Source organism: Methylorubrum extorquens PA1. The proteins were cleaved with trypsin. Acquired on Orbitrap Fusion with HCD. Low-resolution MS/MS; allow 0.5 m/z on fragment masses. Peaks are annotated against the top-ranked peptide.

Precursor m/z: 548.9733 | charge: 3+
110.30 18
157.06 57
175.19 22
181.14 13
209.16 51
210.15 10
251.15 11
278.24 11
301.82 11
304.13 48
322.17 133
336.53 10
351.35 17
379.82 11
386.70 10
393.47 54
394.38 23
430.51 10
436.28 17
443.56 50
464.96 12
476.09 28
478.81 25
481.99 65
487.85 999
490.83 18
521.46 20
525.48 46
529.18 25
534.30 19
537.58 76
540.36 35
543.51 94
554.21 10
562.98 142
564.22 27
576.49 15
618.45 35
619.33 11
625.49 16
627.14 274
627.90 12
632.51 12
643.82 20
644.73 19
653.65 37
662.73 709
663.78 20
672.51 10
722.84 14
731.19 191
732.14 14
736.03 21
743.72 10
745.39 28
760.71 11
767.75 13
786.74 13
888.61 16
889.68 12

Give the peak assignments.
175.19 (y1 +R), 562.98 (y11^2), 627.14 (y12^2 +Q), 662.73 (y13^2 +A), 731.19 (y14^2 +H), 487.85 (y14^3), 322.17 (b3 +ALH), 393.47 (b4 +A), 443.56 (b9^2), 478.81 (b10^2 +A), 736.03 (b15^2), 304.13 (b3-18)

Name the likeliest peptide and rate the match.
ALHAQGAHVALSGTRR
How sure: 0.99